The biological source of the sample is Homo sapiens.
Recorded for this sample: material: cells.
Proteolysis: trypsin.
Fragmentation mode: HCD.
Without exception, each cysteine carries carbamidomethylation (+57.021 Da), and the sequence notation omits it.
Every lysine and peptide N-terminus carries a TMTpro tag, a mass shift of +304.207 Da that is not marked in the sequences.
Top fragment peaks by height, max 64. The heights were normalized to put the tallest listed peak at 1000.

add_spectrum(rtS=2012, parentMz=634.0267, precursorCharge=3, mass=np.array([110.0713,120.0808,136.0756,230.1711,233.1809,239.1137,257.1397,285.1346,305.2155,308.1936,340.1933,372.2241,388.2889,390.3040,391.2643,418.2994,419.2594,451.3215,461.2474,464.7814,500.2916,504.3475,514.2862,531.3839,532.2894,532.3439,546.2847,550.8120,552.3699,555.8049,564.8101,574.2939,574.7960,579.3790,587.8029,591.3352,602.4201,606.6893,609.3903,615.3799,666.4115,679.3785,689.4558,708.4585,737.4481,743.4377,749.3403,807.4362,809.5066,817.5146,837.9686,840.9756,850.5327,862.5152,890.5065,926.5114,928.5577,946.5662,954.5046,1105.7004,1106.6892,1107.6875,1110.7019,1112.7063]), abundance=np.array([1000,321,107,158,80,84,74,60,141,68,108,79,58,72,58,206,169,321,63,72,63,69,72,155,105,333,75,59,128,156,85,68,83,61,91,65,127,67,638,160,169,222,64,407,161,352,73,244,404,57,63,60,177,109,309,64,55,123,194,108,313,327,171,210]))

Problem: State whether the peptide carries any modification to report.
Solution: Yes, the peptide is modified: oxidation on M3.

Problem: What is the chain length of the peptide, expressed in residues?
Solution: Number of residues: 11.

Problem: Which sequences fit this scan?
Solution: NLM(ox)QFHTVGTK
Posterior probability: 99%
Runners-up: nothing close

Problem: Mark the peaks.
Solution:
immonium H 110.07
y3+ 609.39
y4+ 708.46
y5+ 809.51
b4-CH4SO+ 743.44
b2+ 532.34
y1+ 451.32
immonium F 120.08
b5-CH4SO+ 890.51
b4+ 807.44
b3+ 679.38
b5+ 954.50
b1+ 419.26
b3-CH4SO+ 615.38
whole tag 305.22
y2+ 552.37
y6+ 946.57
b7-H2O++ 587.80
int HT 239.11
b6++ 546.28
int FH-CO 257.14
y6-H2O++ 464.78
a2+ 504.35
a5+ 926.51
int FH 285.13
a1+ 391.26
y6-H2O+ 928.56

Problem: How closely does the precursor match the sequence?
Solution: Taking 634.0251 as the calculated m/z, the error equals +2.6 ppm.

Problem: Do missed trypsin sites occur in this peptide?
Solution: There are none.